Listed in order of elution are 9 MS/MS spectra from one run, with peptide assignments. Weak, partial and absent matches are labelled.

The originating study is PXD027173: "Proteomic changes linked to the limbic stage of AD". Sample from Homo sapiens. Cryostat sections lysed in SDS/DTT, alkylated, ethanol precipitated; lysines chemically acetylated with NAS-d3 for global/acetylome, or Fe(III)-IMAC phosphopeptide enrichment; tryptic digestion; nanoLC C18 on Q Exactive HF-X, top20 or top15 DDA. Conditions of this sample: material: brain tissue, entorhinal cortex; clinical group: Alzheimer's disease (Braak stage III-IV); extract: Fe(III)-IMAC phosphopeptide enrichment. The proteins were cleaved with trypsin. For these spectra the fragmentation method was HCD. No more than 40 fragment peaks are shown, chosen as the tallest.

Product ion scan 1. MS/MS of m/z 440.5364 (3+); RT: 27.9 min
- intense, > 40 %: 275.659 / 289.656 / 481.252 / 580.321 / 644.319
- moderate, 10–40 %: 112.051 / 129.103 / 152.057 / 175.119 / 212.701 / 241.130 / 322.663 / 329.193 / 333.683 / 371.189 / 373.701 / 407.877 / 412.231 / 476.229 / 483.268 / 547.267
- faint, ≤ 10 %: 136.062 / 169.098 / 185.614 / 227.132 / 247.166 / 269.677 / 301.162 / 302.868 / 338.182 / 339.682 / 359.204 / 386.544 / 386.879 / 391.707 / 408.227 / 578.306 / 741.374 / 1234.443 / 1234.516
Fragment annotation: 169.10 -> int PA | 175.12 -> y1+ | 241.13 -> b5-H3PO4++ | 289.66 -> b6-H3PO4++ | 301.16 -> b3+ | 322.66 -> y6++ | 329.19 -> y3+ | 338.18 -> b7-H3PO4++ | 371.19 -> y7++ | 373.70 -> b8-H3PO4++ | 407.88 -> prec-H3PO4+++ | 412.23 -> y4-CH4SO+ | 476.23 -> y4+ | 481.25 -> b5-H3PO4+ | 483.27 -> y5-CH4SO+ | 547.27 -> y5+ | 578.31 -> b6-H3PO4+ | 580.32 -> y6-CH4SO+ | 644.32 -> y6+ | 741.37 -> y7+
Proposed peptide: SRGPT[Phospho]PPAM[Oxidation]GPR
Confidence in the match: probable
Next best: S[Phospho]RGPTPPAM[Oxidation]GPR (outside chance)
The site of the modification is ambiguous.
Share of listed intensity explained: 63%
Bonds covered: 7 of 11
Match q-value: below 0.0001

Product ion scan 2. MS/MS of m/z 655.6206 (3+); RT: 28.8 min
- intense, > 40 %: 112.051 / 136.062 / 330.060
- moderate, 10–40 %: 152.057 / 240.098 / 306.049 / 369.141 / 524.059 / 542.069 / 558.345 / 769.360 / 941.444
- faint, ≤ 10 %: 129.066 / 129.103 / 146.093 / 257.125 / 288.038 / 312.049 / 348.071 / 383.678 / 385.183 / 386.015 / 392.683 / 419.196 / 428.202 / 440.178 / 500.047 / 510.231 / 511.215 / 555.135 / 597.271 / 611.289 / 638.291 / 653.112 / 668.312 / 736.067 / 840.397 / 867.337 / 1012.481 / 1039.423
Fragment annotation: 240.10 -> b2-NH3+ | 257.13 -> b2+ | 369.14 -> b3-NH3+ | 385.18 -> y7-H3PO4++ | 440.18 -> b4-NH3+ | 510.23 -> b5-H2O+ | 511.22 -> b5-NH3+ | 597.27 -> y5-H3PO4+ | 638.29 -> b6-H2O+ | 668.31 -> y6-H3PO4+ | 769.36 -> y7-H3PO4+ | 840.40 -> y8-H3PO4+ | 867.34 -> y7+ | 941.44 -> y9-H3PO4+ | 1012.48 -> y10-H3PO4+ | 1039.42 -> y9+
Proposed peptide: QQEAAQQAATATASEHS[Phospho]R
Confidence in the match: uncertain
Next best: QQEAAQQAATATAS[Phospho]EHSR (uncertain)
The site of the modification is ambiguous.

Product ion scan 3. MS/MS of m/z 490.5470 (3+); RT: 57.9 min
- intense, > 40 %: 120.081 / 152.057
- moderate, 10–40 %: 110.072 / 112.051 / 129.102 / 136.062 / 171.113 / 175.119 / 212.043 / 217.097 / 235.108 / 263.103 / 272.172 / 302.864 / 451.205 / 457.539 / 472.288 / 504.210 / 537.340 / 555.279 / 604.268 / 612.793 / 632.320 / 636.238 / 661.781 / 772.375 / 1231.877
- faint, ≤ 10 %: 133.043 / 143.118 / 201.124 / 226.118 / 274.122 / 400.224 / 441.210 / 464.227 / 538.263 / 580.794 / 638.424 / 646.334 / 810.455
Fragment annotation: 110.07 -> immonium H | 120.08 -> immonium F | 175.12 -> y1+ | 235.11 -> a2+ | 263.10 -> b2+ | 504.21 -> y8++ | 555.28 -> y10-H3PO4++ | 604.27 -> y10++ | 612.79 -> y11-H3PO4++ | 646.33 -> y5+ | 661.78 -> y11++ | 772.38 -> y7-H3PO4+
Proposed peptide: FDLSHGS[Phospho]PQM[Oxidation]VR
Confidence in the match: secure
Share of listed intensity explained: 39%
Bonds covered: 5 of 11
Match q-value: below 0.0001

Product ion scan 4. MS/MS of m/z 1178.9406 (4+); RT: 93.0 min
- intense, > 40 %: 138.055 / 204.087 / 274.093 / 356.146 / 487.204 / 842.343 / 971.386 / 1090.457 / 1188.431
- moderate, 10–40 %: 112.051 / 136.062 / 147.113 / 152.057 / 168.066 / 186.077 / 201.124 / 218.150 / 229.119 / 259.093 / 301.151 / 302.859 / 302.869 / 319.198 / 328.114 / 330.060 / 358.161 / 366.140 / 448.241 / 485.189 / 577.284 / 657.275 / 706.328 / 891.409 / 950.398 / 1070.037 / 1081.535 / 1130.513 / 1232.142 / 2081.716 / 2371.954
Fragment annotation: 147.11 -> y1+ | 201.12 -> a2+ | 218.15 -> y2+ | 229.12 -> b2+ | 259.09 -> int EE | 319.20 -> y3+ | 356.15 -> int EEP | 358.16 -> b3+ | 448.24 -> y4+ | 485.19 -> int EEEP | 487.20 -> b4+ | 577.28 -> y5+ | 657.28 -> int PEETAE | 706.33 -> y6+ | 842.34 -> b7+ | 950.40 -> y8+ | 971.39 -> b8+ | 1090.46 -> y10-H3PO4+ | 1188.43 -> y10+
Proposed peptide: VEEEPEEEPEETAEDTTEDTEQDEDEEM[Oxidation]DVGT[Phospho]DEEEETAK
Confidence in the match: probable
Share of listed intensity explained: 51%
Bonds covered: 13 of 39
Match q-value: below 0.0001

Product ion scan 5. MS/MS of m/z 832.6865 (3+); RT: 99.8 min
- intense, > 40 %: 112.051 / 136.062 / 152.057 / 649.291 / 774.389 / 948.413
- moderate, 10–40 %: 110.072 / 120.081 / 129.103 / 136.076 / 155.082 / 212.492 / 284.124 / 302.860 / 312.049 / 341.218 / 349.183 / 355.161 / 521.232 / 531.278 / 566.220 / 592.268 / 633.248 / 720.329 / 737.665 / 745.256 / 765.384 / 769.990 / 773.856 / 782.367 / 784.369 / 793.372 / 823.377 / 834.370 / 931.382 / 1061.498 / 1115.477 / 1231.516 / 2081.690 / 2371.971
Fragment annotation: 120.08 -> immonium F | 284.12 -> int PGE | 349.18 -> y3+ | 355.16 -> int PEQ | 521.23 -> y5+ | 566.22 -> b6-NH3+ | 592.27 -> y6+ | 649.29 -> y7+ | 720.33 -> y8+ | 834.37 -> y9+ | 931.38 -> y10-NH3+ | 948.41 -> y10+ | 1061.50 -> y11+
Proposed peptide: GNPGEQSPS[Phospho]PEQFINNAGAGDSSR
Confidence in the match: uncertain
Next best: GNPGEQS[Phospho]PSPEQFINNAGAGDSSR (outside chance)
The site of the modification is ambiguous.

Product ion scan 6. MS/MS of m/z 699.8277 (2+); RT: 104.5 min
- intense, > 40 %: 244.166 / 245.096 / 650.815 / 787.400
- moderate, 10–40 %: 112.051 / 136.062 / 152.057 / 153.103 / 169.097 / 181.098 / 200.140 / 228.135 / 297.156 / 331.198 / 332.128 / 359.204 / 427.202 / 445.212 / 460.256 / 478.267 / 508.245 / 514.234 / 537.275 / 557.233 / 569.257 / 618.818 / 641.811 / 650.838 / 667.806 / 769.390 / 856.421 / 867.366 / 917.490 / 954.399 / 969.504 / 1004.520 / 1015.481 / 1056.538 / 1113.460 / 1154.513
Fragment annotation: 200.14 -> a2+ | 228.14 -> b2+ | 297.16 -> b3-H3PO4+ | 537.28 -> y9-H3PO4++ | 650.84 -> prec-H3PO4++ | 917.49 -> y7+ | 1004.52 -> y8+ | 1154.51 -> y9-NH3+
Proposed peptide: NLS[Phospho]SPFIFHEK
Confidence in the match: probable
Share of listed intensity explained: 15%
Bonds covered: 3 of 10
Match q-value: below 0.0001

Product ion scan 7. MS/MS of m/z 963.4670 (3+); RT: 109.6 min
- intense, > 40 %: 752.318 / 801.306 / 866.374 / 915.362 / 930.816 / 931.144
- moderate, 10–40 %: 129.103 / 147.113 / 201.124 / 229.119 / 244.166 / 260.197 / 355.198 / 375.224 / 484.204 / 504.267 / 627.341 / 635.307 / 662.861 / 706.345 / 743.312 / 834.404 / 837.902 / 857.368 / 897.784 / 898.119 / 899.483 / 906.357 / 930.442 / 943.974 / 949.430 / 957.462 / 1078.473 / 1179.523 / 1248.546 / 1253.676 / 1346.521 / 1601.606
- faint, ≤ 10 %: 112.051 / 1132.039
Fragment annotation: 129.10 -> y1-H2O+ | 147.11 -> y1+ | 244.17 -> y2+ | 627.34 -> y11++ | 662.86 -> y12++ | 899.48 -> y8+ | 930.44 -> y25+++ | 930.82 -> prec-H3PO4+++ | 931.14 -> prec-H3PO4+++ M+1 | 957.46 -> prec-H2O+++ | 1132.04 -> y20++ | 1253.68 -> y11+
Proposed peptide: VPDTNVSLEDVS[Phospho]EVAPEKPITTENPK
Confidence in the match: outside chance
Next best: VPDTNVS[Phospho]LEDVSEVAPEKPITTENPK (outside chance)
The site of the modification is ambiguous.

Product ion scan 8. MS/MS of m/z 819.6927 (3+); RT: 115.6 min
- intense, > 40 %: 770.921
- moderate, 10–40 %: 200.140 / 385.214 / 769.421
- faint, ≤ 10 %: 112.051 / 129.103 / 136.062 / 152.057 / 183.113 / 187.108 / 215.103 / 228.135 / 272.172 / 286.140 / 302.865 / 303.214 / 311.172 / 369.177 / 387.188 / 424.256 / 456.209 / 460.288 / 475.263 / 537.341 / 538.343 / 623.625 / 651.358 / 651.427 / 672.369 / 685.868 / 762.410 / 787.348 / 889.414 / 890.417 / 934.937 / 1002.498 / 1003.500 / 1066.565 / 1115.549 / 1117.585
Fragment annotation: 187.11 -> a2+ | 215.10 -> b2+ | 286.14 -> b3+ | 369.18 -> b4-H2O+ | 385.21 -> y7++ | 387.19 -> b4+ | 456.21 -> b5-H2O+ | 460.29 -> y4+ | 672.37 -> y6+ | 769.42 -> y7+
Proposed peptide: DVATSPIS[Phospho]PTENNTT[Phospho]PPDALTR
Confidence in the match: outside chance
Next best: DVATS[Phospho]PISPTENNTT[Phospho]PPDALTR (outside chance); DVATS[Phospho]PIS[Phospho]PTENNTTPPDALTR (outside chance); DVATSPIS[Phospho]PTENNT[Phospho]TPPDALTR (outside chance)
The site of the modification is ambiguous.

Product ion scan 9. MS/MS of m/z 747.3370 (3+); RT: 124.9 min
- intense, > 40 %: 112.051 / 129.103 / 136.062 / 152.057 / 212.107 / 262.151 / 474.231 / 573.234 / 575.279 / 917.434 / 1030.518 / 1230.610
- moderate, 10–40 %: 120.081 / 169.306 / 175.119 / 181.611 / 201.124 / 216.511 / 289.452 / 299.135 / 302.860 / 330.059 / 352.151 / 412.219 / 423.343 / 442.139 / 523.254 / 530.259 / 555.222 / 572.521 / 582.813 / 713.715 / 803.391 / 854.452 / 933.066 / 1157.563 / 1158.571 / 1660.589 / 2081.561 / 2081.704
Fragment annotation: 175.12 -> y1+ | 262.15 -> y2+ | 299.14 -> int PSN | 412.22 -> int LPSN | 474.23 -> y4+ | 573.23 -> b5-H3PO4+ | 575.28 -> y5+ | 803.39 -> y7+ | 917.43 -> y8+ | 1030.52 -> y9+ | 1158.57 -> y10+
Proposed peptide: ENM[Oxidation]S[Phospho]LPSNLQLNDLTPDSR
Confidence in the match: probable
Next best: ENM[Oxidation]SLPS[Phospho]NLQLNDLTPDSR (outside chance)
The site of the modification is ambiguous.
Share of listed intensity explained: 35%
Bonds covered: 8 of 18
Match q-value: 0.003